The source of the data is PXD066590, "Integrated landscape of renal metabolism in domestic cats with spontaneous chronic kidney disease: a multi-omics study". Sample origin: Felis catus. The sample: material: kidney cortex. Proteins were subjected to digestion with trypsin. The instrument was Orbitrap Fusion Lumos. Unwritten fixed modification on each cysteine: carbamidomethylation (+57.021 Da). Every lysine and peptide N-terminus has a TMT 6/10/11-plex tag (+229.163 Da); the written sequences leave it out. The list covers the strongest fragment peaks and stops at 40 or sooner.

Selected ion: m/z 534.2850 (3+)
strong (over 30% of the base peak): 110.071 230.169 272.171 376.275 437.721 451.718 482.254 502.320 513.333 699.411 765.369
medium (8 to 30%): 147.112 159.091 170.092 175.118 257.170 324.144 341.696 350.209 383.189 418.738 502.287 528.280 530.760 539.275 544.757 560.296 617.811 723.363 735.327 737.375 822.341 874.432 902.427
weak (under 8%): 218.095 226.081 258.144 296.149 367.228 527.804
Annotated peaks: immonium H = 110.07, immonium W = 159.09, tag ion = 230.17, y2++ = 257.17, internal HW-CO = 296.15, internal HW = 324.14, y3-NH3++ = 341.70, y3++ = 350.21, b1 = 367.23, y1 = 376.28, b5++ = 383.19, y4++ = 418.74, b6++ = 451.72, b2 = 482.25, y2 = 513.33, precursor-H2O+++ = 528.28, b3 = 539.28, b7++ = 544.76, y7++ = 560.30, y8++ = 617.81, y3 = 699.41, a5 = 737.38, b5 = 765.37, a6 = 874.43, b6 = 902.43
Likeliest peptide: HN[Deamidated]GPEHWHK
Confidence in the match: 0.99
PTMs: deamidation on N2
Formula: C67[13C]8H107N19[15N]2O18
Intensity explained: 72%
Backbone bonds with an ion: 7 of 8